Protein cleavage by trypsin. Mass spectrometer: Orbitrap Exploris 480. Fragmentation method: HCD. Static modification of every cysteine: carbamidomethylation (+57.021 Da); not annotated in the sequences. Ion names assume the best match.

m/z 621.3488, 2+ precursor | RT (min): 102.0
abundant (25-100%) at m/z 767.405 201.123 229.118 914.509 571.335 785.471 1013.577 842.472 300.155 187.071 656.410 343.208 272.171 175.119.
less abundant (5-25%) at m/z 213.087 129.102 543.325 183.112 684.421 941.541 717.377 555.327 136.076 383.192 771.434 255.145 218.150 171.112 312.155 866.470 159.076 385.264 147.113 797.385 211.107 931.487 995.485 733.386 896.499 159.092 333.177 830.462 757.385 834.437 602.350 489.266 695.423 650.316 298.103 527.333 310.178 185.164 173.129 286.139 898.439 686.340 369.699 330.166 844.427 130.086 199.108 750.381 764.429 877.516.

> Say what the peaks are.
159.092 [imm(W)], 175.119 [y1], 201.123 [a2], 211.107 [b2-18], 229.118 [b2], 255.145 [y2-17], 272.171 [y2], 310.178 [b3-18], 312.155 [int(VET-18)], 330.166 [int(VET)], 571.335 [y4], 684.421 [y5], 785.471 [y6], 896.499 [y7-18], 914.509 [y7], 1013.577 [y8]

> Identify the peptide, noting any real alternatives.
EVVETIWLPR - 99%

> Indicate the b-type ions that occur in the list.
b2.

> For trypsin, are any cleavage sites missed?
None.

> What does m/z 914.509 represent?
m/z 914.509: y7, the last 7 residues (ETIWLPR), charge 1+.